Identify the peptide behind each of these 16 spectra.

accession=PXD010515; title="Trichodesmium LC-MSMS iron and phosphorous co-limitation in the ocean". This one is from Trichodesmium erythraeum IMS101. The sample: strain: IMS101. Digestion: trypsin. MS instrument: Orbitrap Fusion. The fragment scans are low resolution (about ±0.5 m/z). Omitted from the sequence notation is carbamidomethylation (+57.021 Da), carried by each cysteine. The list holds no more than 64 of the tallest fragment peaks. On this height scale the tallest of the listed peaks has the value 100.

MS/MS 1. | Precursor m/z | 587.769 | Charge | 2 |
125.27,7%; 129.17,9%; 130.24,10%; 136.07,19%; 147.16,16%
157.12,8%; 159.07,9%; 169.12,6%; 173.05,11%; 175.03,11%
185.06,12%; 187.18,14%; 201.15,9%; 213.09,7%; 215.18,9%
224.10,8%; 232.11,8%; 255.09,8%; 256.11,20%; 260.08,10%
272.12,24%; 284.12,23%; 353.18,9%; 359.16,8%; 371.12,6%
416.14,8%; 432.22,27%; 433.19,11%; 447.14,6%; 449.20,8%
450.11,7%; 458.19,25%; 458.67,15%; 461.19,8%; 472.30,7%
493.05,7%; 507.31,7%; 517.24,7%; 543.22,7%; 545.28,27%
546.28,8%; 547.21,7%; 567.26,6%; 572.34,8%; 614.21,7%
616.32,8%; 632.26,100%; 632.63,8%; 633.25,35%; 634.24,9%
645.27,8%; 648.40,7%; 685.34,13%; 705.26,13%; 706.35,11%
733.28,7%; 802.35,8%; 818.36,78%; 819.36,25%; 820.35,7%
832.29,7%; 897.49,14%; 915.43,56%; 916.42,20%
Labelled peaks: 175.03 y1, 272.12 y2, 432.22 y3, 545.28 y4, 632.26 y5, 818.36 y6, 915.43 y7, 458.19 y7^2, 173.05 b2, 260.08 b3, 543.22 b5, 157.12 y1-H2O, 255.09 y2-NH3, 614.21 y5-H2O, 232.11 a3, 159.07 immonium W, 433.19 y3 isotope, 546.28 y4 isotope, 819.36 y6 isotope, 916.42 y7 isotope
Match: DGSPWSLCPR
Probability: 0.99
Modified residues: only the fixed ones; Monoisotopic mass: 1173.5237 Da; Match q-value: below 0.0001; Organism: Trichodesmium erythraeum

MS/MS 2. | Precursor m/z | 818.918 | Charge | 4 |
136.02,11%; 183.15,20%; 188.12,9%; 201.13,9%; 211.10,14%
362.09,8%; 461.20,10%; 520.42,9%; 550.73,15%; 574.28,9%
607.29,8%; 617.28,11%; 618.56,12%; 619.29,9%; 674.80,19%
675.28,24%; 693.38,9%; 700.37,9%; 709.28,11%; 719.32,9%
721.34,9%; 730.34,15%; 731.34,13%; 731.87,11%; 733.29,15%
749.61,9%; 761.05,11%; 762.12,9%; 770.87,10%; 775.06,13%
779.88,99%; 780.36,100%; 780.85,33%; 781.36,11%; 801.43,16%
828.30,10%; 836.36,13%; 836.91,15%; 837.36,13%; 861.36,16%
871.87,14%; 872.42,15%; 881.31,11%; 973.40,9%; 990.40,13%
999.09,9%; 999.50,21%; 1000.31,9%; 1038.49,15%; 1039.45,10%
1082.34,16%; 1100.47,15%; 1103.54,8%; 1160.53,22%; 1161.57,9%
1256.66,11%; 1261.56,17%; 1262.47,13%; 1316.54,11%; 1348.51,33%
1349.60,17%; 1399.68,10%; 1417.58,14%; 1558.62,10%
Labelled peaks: 461.20 y4, 617.28 y5, 861.36 y7, 990.40 y8, 1103.54 y9, 1160.53 y10, 1261.56 y11, 1348.51 y12, 674.80 y12^2, 1558.62 y14, 780.36 y14^2, 836.91 y15^2, 872.42 y16^2, 619.29 y17^3, 1038.49 b9, 1316.54 b11, 1417.58 b12, 709.28 b12^2, 801.43 b14^2, 201.13 y2-NH3, 973.40 y8-NH3, 770.87 y14-H2O^2, 1399.68 b12-H2O, 136.02 immonium Y, 1039.45 b9 isotope, 1161.57 y10 isotope, 1262.47 y11 isotope, 1349.60 y12 isotope
Match: FGIPPHEIFYDTLALPISTGIEEDRENAK
Probability: 0.99
Modified residues: none; Monoisotopic mass: 3271.6401 Da; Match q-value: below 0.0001; Organism: Trichodesmium erythraeum

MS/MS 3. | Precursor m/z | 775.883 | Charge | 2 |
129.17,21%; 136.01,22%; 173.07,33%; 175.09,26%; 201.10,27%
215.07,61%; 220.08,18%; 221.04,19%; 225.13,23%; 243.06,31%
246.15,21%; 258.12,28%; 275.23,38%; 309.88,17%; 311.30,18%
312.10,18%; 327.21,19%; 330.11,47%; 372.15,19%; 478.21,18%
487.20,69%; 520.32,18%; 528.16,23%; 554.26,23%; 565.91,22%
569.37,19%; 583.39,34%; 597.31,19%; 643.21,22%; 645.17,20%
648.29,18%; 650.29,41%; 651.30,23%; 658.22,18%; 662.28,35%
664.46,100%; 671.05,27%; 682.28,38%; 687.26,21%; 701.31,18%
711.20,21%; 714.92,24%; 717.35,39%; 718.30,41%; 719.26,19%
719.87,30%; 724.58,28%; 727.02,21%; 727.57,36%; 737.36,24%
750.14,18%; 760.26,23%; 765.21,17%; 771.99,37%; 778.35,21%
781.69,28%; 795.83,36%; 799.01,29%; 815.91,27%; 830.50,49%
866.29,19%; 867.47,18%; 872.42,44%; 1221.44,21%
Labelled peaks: 275.23 y2, 487.20 y4, 650.29 y5, 765.21 y6, 866.29 y7, 1221.44 y10, 243.06 b2, 330.11 b3, 258.12 y2-NH3, 372.15 y3-H2O, 225.13 b2-H2O, 554.26 b5-H2O, 215.07 a2, 136.01 immonium Y
Match: EISLELTDYPDQK
Probability: 0.99
Modified residues: none; Monoisotopic mass: 1549.7512 Da; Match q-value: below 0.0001; Organism: Trichodesmium erythraeum

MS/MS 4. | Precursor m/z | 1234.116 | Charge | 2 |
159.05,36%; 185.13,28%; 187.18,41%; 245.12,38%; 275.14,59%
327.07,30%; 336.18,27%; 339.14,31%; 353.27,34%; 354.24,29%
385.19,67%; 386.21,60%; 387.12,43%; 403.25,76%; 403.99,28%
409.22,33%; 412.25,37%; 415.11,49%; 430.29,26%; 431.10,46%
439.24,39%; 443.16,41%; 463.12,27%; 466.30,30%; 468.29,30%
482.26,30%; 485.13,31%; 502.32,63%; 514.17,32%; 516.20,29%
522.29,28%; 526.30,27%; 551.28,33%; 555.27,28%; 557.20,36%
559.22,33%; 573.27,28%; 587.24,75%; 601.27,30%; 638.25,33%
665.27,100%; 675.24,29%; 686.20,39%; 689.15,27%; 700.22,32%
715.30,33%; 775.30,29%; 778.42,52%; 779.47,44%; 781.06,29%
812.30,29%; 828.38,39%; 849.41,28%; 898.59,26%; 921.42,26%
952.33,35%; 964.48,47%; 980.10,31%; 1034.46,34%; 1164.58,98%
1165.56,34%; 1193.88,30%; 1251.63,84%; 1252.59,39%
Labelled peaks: 275.14 y3, 403.25 y4, 502.32 y5, 665.27 y6, 778.42 y7, 964.48 y9, 1164.58 y11, 1251.63 y12, 385.19 b4, 514.17 b5, 700.22 b6, 828.38 b7, 159.05 immonium W, 1165.56 y11 isotope, 1252.59 y12 isotope
Match: LGVDEWQQM[Oxidation]LSSLGELYVQGAK
Probability: 0.99
Modified residues: oxidation on M9; Monoisotopic mass: 2466.2101 Da; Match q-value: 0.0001; Organism: Trichodesmium erythraeum

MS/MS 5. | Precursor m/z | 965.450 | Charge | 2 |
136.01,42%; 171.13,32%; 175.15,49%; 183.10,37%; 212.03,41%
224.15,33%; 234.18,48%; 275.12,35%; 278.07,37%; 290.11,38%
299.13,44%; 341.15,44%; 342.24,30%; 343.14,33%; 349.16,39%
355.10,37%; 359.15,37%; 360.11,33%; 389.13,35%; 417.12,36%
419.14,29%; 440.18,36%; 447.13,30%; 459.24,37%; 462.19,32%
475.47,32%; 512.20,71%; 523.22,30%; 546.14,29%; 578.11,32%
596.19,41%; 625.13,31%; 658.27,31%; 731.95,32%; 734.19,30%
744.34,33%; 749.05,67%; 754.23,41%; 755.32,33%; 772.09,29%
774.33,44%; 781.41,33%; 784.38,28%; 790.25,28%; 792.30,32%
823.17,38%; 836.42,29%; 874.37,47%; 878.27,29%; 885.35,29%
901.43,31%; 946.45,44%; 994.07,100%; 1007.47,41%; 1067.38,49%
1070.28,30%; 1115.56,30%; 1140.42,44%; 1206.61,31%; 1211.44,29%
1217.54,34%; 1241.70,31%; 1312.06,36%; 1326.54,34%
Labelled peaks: 234.18 y2, 349.16 y3, 512.20 y4, 754.23 y6, 901.43 y7, 171.13 b2, 299.13 b3, 462.19 b4, 625.13 b5 or y5, 136.01 immonium Y
Match: GLQYYTGM[Oxidation]VFEIYDSK
Probability: 0.90
Modified residues: oxidation on M8; Monoisotopic mass: 1928.8866 Da; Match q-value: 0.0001; Organism: Trichodesmium erythraeum

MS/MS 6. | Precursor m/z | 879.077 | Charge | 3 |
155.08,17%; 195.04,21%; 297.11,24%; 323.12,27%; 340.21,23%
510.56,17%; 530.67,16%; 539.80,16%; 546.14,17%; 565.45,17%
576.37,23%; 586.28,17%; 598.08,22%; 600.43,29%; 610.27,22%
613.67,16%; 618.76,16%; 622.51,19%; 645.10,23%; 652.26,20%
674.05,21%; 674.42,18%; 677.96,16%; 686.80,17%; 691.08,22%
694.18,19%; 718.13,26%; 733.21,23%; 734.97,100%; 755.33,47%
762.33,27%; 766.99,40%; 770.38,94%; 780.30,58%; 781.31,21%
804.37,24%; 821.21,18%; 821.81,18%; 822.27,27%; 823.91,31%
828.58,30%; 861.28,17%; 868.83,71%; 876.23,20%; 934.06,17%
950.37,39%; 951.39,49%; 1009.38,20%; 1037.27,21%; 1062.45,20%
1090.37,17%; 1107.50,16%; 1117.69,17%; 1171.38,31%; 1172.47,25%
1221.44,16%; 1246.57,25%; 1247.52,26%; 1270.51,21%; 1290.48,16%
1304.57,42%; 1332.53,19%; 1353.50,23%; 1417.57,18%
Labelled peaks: 780.30 y7, 950.37 y9, 539.80 y10^2, 1246.57 y12, 652.26 y13^2, 600.43 b6, 1090.37 b11, 610.27 b12^2, 1332.53 b13, 762.33 y7-H2O, 861.28 y8-H2O, 734.97 b15-H2O^2, 770.38 b16-H2O^2, 1062.45 a11, 781.31 y7 isotope
Match: SKIEAAGGSCEEIGPAQAVSNEDSTK
Probability: 0.90
Modified residues: only the fixed ones; Monoisotopic mass: 2634.2079 Da; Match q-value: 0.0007; Organism: Trichodesmium erythraeum

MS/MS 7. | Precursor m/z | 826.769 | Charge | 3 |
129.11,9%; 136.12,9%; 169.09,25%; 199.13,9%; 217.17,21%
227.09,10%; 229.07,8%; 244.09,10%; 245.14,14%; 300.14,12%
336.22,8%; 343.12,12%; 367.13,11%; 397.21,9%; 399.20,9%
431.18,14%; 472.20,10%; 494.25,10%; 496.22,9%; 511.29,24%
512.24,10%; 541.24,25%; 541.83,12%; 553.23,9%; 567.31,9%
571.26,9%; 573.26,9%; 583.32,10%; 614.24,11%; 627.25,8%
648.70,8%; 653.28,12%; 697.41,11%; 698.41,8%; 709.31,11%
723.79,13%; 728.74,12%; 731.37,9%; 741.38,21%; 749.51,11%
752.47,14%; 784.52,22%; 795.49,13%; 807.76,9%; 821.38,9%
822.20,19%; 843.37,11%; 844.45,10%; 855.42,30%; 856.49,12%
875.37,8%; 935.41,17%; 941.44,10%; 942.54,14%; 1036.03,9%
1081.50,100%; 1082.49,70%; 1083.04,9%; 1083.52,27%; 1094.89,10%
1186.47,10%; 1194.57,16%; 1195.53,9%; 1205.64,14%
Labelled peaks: 511.29 y4, 697.41 y6, 855.42 y8, 1081.50 y10, 541.24 y10^2, 1194.57 y11, 399.20 y11^3, 245.14 b2, 431.18 b4, 843.37 b8, 942.54 b9, 935.41 b18^2, 129.11 y1-H2O, 494.25 y4-NH3, 227.09 b2-H2O, 583.32 b6-H2O, 217.17 a2, 573.26 a6, 512.24 y4 isotope, 856.49 y8 isotope, 1082.49 y10 isotope, 1195.53 y11 isotope
Match: LMADLGIEVNEVIPESASVHNLK
Probability: 0.90
Modified residues: none; Monoisotopic mass: 2477.2836 Da; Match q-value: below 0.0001; Organism: Trichodesmium erythraeum

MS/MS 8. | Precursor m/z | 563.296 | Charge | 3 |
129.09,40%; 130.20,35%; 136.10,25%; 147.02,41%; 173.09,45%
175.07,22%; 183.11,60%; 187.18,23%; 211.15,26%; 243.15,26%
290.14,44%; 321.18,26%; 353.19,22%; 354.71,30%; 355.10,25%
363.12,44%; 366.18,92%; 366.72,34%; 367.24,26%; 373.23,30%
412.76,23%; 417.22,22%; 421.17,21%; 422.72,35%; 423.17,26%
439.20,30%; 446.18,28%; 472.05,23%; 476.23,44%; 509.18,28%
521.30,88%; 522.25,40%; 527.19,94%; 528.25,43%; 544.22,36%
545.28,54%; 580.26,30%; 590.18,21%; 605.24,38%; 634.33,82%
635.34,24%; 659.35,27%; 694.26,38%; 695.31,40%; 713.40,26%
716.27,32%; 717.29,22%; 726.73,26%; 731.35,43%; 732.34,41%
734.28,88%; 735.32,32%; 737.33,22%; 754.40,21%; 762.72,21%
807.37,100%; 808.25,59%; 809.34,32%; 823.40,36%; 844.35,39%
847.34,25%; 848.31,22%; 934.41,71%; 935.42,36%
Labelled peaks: 147.02 y1, 544.22 y9^2, 694.26 y12^2, 173.09 b2, 373.23 b4, 472.05 b9^2, 129.09 y1-H2O, 355.10 b4-H2O, 422.72 y7^2 or b8^2, 844.35 b8 or y7
Match: TAEAIDNEVKEIVEK
Probability: 0.90
Modified residues: none; Monoisotopic mass: 1686.8676 Da; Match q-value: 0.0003; Organism: Trichodesmium erythraeum

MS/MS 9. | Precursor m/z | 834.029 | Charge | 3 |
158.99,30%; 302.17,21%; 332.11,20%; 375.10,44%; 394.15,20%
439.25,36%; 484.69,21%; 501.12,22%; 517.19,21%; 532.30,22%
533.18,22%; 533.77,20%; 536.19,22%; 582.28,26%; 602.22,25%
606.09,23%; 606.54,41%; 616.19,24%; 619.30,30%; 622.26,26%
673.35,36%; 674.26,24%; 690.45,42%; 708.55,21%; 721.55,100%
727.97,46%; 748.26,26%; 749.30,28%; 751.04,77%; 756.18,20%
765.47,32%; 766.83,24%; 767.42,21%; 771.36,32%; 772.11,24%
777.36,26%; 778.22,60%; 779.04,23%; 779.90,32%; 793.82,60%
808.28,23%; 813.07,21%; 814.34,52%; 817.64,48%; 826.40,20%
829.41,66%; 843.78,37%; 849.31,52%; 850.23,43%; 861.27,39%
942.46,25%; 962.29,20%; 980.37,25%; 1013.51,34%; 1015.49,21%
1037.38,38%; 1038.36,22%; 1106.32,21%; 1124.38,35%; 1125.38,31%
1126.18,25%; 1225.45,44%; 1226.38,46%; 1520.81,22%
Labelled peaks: 375.10 y3, 619.30 y5, 748.26 y6, 849.31 y7, 980.37 y8, 1037.38 y9, 1124.38 y10, 1225.45 y11, 766.83 y14^2, 772.11 y20^3, 808.28 b6, 484.69 b7^2, 826.40 b14^2, 602.22 y5-NH3, 962.29 y8-H2O, 158.99 immonium W, 1038.36 y9 isotope, 1125.38 y10 isotope
Match: WCPNHICPPLTSGMTEEDAER
Probability: 0.99
Modified residues: only the fixed ones; Monoisotopic mass: 2499.0617 Da; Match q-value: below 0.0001; Organism: Trichodesmium erythraeum

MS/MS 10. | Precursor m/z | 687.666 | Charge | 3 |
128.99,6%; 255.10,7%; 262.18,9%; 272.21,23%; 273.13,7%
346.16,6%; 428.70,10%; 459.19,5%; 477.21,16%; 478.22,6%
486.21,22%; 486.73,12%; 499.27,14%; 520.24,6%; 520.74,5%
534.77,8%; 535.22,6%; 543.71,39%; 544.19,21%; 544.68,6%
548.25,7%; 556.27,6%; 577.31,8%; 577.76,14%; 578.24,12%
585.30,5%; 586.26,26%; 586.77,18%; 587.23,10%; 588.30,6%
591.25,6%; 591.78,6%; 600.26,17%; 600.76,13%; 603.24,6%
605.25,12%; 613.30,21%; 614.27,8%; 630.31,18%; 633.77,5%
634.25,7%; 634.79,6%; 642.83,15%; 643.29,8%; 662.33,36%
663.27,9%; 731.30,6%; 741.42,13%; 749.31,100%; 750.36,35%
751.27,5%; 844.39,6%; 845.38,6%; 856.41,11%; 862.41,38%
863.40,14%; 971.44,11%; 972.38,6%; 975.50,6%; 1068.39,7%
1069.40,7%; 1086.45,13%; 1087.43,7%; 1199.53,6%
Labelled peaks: 262.18 y2, 477.21 y4, 548.25 y5, 605.25 y6, 662.33 y7, 749.31 y8, 862.41 y9, 975.50 y10, 603.24 y12^2, 272.21 b2, 499.27 b4, 556.27 b5, 613.30 b6, 741.42 b7, 856.41 b8, 428.70 b8^2, 971.44 b9, 1086.45 b10, 543.71 b10^2, 1199.53 b11, 600.26 b11^2, 459.19 y4-H2O, 731.30 y8-H2O, 844.39 y9-H2O, 255.10 b2-NH3, 534.77 b10-H2O^2, 585.30 a6, 486.21 b9^2 or b14^3, 478.22 y4 isotope, 614.27 b6 isotope, 663.27 y7 isotope, 750.36 y8 isotope, 863.40 y9 isotope, 972.38 b9 isotope, 1087.43 b10 isotope
Match: DRLNGGKDDDLLSGGASQDK
Probability: 0.99
Modified residues: none; Monoisotopic mass: 2059.9770 Da; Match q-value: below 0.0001

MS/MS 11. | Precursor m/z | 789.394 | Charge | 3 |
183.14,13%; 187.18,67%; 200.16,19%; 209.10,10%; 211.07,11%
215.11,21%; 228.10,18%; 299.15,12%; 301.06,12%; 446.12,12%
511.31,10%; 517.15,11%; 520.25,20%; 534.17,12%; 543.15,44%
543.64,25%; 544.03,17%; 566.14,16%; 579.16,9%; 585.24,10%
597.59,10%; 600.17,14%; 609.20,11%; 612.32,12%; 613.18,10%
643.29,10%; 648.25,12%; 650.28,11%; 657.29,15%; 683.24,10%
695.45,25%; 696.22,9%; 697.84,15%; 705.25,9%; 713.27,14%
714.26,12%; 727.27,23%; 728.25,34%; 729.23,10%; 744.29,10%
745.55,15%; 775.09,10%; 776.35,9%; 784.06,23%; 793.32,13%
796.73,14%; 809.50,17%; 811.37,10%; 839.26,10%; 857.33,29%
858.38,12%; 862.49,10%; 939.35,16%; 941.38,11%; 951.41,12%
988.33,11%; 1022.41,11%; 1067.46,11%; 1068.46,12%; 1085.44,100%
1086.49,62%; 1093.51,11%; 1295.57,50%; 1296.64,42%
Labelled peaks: 520.25 y5, 657.29 y6, 728.25 y7, 857.33 y8, 988.33 y9, 1085.44 y10, 543.15 y10^2, 1295.57 y12, 648.25 y12^2, 215.11 b2, 585.24 b11^2, 1068.46 y10-NH3, 809.50 y15-H2O^2, 713.27 b7-H2O, 941.38 b9-NH3, 187.18 a2, 1067.46 y10-H2O or y20-H2O^2, 729.23 y7 isotope, 858.38 y8 isotope, 1086.49 y10 isotope, 1296.64 y12 isotope
Match: TITDNDAINIPIPMEAHSSAQK
Probability: 0.90
Modified residues: none; Monoisotopic mass: 2365.1584 Da; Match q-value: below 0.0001; Organism: Trichodesmium erythraeum

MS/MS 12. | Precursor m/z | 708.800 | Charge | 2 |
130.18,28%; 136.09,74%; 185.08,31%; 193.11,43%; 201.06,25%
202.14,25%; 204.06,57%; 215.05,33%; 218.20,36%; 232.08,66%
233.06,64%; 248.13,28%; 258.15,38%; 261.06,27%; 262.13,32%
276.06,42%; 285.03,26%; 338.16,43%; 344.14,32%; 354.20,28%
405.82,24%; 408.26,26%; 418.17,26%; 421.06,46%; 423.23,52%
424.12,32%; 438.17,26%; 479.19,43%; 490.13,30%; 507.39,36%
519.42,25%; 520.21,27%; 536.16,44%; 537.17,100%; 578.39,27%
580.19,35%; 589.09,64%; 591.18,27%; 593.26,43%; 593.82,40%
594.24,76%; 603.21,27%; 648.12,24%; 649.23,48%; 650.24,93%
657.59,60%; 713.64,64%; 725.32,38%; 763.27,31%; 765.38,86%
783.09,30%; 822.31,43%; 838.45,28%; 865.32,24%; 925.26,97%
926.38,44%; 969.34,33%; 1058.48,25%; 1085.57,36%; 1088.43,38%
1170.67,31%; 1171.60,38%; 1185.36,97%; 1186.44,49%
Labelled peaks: 276.06 y2, 423.23 y3, 537.17 y4, 650.24 y5, 765.38 y6, 925.26 y7, 1088.43 y8, 1185.36 y9, 593.26 y9^2, 232.08 b2, 520.21 y4-NH3, 204.06 a2, 136.09 immonium Y, 926.38 y7 isotope, 1186.44 y9 isotope
Match: ACPYCDINFEK
Probability: 0.99
Modified residues: only the fixed ones; Monoisotopic mass: 1415.5850 Da; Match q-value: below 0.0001; Organism: Trichodesmium erythraeum

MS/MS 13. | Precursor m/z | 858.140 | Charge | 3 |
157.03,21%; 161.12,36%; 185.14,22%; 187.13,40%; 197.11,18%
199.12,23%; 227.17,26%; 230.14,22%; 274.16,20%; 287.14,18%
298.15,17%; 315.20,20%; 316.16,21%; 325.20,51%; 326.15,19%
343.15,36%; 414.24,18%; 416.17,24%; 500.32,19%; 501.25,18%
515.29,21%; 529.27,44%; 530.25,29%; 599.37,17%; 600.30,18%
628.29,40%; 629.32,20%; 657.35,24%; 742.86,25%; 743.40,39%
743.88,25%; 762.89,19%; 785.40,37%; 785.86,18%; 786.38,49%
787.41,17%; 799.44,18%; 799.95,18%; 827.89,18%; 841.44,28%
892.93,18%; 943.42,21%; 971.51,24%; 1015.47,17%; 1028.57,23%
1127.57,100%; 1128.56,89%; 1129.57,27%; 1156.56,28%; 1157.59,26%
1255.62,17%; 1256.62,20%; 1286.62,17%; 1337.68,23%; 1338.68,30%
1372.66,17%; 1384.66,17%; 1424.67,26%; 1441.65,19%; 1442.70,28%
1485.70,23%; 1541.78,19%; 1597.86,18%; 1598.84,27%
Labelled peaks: 161.12 y2, 274.16 y3, 343.15 b3, 529.27 b4, 628.29 b5, 971.51 b8, 1127.57 b9, 1337.68 b11, 743.40 b12^2, 1597.86 b13, 799.95 b13^2, 827.89 b14^2, 892.93 b15^2, 197.11 b2-H2O, 325.20 b3-H2O, 841.44 b7-NH3, 187.13 a2, 315.20 a3, 600.30 a5, 629.32 b5 isotope, 1128.56 b9 isotope
Match: ITQWVETLRPIFLGEESSVLLAA
Probability: 0.99
Modified residues: none; Monoisotopic mass: 2571.3948 Da; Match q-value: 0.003; Organism: Trichodesmium erythraeum

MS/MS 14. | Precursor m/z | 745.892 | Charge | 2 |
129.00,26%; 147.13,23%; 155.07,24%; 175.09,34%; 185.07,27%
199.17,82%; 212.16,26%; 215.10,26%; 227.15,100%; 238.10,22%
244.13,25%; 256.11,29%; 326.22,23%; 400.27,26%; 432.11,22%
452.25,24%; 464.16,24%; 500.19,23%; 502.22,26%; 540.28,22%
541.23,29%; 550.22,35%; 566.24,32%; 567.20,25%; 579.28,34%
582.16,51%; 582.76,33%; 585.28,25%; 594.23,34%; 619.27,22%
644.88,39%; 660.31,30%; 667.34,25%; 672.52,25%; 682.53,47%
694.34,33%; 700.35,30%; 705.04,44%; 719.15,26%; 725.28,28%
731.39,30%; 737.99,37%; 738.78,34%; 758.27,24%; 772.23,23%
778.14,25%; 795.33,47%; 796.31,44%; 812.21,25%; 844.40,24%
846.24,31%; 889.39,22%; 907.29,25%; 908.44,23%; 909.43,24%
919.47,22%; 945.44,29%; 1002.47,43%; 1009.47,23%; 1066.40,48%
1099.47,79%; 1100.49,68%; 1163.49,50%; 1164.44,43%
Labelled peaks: 147.13 y1, 464.16 y4, 579.28 y5, 694.34 y6, 795.33 y7, 908.44 y8, 1009.47 y9, 1066.40 y10, 1163.49 y11, 582.16 y11^2, 227.15 b2, 129.00 y1-H2O, 199.17 a2, 1164.44 y11 isotope
Match: ILTPGTLTDDGM[Oxidation]LK
Probability: 0.99
Modified residues: oxidation on M12; Monoisotopic mass: 1489.7698 Da; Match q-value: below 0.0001; Organism: Trichodesmium erythraeum

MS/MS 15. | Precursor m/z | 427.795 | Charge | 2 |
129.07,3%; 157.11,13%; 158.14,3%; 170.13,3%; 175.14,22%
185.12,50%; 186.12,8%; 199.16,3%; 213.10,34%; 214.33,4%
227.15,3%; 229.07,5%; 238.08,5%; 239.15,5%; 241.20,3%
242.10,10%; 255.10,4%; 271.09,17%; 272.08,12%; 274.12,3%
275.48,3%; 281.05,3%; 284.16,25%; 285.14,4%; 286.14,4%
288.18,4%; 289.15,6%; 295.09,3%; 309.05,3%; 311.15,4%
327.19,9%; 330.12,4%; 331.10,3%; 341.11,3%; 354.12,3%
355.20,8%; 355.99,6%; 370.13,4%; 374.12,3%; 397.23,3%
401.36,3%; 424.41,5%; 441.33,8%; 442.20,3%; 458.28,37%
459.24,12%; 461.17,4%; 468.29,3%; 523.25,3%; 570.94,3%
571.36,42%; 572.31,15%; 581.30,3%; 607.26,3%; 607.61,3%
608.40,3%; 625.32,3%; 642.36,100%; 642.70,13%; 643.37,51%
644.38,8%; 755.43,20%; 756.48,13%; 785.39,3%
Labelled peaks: 175.14 y1, 288.18 y2, 401.36 y3, 458.28 y4, 571.36 y5, 642.36 y6, 755.43 y7, 213.10 b2, 284.16 b3, 397.23 b4, 157.11 y1-H2O, 271.09 y2-NH3, 441.33 y4-NH3, 185.12 a2, 442.20 y4-NH3 isotope, 459.24 y4 isotope, 572.31 y5 isotope
Match: VLALGLIR
Probability: 0.99
Modified residues: none; Monoisotopic mass: 853.5749 Da; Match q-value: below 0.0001; Organism: Trichodesmium erythraeum

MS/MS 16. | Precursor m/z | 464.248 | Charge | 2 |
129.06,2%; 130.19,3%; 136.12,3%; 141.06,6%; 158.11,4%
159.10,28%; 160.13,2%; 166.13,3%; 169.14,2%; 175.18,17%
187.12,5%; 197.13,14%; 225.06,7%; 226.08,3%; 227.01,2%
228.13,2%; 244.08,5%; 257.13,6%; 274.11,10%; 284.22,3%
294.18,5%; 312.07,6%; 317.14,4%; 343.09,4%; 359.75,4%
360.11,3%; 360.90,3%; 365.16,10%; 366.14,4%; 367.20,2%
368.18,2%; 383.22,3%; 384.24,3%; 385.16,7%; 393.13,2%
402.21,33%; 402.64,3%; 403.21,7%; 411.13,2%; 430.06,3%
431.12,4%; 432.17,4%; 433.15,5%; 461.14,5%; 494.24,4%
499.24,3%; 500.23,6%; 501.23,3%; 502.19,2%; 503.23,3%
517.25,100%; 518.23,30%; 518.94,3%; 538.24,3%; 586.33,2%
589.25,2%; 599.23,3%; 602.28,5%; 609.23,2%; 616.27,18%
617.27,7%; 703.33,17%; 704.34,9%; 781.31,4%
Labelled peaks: 175.18 y1, 274.11 y2, 402.21 y3, 517.25 y4, 616.27 y5, 703.33 y6, 225.06 b2, 312.07 b3, 411.13 b4, 257.13 y2-NH3, 385.16 y3-NH3, 499.24 y4-H2O, 500.23 y4-NH3, 599.23 y5-NH3, 294.18 b3-H2O, 393.13 b4-H2O, 197.13 a2, 383.22 a4, 501.23 y4-NH3 isotope, 518.23 y4 isotope, 617.27 y5 isotope, 704.34 y6 isotope
Match: [Gln->pyro-Glu]-QLSVDQVR
Probability: 0.99
Modified residues: cyclisation to pyroglutamate on the N-terminus; Monoisotopic mass: 926.4821 Da; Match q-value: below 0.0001; Organism: Trichodesmium erythraeum